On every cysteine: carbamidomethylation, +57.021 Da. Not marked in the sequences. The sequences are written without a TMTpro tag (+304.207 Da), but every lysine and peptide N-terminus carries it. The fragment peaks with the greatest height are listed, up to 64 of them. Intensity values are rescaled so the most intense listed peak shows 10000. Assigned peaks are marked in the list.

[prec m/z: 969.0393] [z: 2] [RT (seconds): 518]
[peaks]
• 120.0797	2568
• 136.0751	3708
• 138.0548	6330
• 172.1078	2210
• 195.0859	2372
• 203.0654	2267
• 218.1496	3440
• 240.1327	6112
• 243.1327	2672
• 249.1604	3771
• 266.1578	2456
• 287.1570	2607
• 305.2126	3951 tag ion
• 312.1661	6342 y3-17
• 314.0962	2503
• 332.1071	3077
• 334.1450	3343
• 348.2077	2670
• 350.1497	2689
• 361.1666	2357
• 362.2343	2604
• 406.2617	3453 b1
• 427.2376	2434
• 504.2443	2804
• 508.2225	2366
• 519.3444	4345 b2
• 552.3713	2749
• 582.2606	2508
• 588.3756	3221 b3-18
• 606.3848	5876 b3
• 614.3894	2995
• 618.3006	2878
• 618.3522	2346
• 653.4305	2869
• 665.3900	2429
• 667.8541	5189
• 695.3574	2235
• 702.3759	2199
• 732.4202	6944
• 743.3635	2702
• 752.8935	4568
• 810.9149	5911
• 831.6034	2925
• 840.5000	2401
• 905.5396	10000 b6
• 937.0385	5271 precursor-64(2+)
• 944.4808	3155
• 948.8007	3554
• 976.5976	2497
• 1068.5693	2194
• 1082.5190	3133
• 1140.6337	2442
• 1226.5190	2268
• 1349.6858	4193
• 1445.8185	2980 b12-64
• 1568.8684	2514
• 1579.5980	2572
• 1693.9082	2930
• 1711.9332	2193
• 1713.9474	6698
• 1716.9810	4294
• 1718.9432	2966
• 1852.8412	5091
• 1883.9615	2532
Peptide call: TLSGLEVSM(ox)VTAVPGR (0.90)
Chemical formula: C77[13C]7H146N20[15N]2O27S | Calculated monoisotopic mass: 1936.0624 Da | Precursor mass error: +0.8 ppm | Explained intensity: 20% | Source protein: Glutathione reductase, mitochondrial (GSR, P00390) | Location: 301-316 | Precursor neutral mass: 1936.064 Da

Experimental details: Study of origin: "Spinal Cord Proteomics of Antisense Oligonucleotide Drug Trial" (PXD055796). The sample was obtained from Homo sapiens. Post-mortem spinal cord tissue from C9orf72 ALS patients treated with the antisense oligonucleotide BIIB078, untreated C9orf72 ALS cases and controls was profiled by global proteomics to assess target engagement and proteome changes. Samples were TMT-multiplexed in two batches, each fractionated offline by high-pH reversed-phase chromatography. Experimental condition: run type: fraction series; material: spinal cord tissue; extract: high-pH reversed-phase peptide fraction; fraction: 05. Proteins were subjected to digestion with trypsin. Mass spectrometer: Orbitrap Astral. Fragmentation method: HCD.